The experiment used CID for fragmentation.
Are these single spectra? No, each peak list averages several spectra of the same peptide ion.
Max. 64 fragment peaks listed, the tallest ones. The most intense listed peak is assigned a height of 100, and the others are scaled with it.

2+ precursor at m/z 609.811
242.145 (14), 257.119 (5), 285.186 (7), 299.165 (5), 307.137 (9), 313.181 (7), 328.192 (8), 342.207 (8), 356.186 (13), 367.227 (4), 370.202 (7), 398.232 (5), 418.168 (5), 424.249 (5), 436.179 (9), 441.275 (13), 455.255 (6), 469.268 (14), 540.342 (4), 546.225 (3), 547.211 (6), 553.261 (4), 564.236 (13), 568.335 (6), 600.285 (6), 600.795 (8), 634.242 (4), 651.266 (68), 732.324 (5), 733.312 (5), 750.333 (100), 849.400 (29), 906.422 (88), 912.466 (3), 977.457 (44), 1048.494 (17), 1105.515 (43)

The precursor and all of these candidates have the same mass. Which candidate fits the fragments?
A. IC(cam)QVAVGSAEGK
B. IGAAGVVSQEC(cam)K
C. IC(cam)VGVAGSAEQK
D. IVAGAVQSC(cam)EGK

Answer: B (IGAAGVVSQEC(cam)K). Matched b and y ion counts: 2 for A, 17 for B, 2 for C and 2 for D.

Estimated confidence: almost certain, 99%
Peak annotations:
242.145  b3
257.119  internal GAAG
285.186  a4
299.165  internal AAGV
307.137  y2
313.181  b4
342.207  a5
370.202  b5
418.168  y3-H2O
436.179  y3
441.275  a6
469.268  b6
540.342  a7
546.225  y4-H2O
547.211  y4-NH3
553.261  y11(2+)
564.236  y4
568.335  b7
600.795  prec-H2O(2+)
634.242  y5-NH3
651.266  y5
732.324  y6-H2O
733.312  y6-NH3
750.333  y6
849.400  y7
906.422  y8
912.466  b10
977.457  y9
1048.494  y10
1105.515  y11